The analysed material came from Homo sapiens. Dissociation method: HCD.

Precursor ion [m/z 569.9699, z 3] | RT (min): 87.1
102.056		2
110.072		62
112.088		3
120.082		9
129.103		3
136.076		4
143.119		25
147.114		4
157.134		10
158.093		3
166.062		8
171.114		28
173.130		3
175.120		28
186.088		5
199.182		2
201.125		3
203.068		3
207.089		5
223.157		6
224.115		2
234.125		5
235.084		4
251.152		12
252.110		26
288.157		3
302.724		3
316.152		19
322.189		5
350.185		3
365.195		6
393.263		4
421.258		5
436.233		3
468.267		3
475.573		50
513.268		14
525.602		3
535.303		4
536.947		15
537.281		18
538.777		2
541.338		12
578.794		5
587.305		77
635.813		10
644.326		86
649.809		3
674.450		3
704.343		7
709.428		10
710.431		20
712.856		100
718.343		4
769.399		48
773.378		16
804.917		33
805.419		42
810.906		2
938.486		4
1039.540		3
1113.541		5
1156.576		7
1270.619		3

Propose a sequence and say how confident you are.
VAIHNPFRPWWER (0.99)

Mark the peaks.
102.056 imm E, 110.072 imm H, 112.088 imm R-NH3, 120.082 imm F, 143.119 a2, 158.093 y1-NH3, 171.114 b2, 175.120 y1, 223.157 int(IH-CO), 224.115 int(HN-CO), 251.152 int(IH), 252.110 int(HN), 322.189 int(AIH), 365.195 int(IHN), 393.263 a4, 421.258 b4, 436.233 int(AIHN), 468.267 b8²⁺, 475.573 y10³⁺, 513.268 y11³⁺, 535.303 b5, 536.947 y12³⁺, 537.281 y12³⁺ iso1, 538.777 y7²⁺, 578.794 y8-NH3²⁺, 587.305 y8²⁺, 635.813 y9-NH3²⁺, 644.326 y9²⁺, 704.343 y10-NH3²⁺, 712.856 y10²⁺, 769.399 y11²⁺, 773.378 y5, 804.917 y12²⁺, 805.419 y12²⁺ iso1, 1156.576 y8-NH3, 1270.619 y9-NH3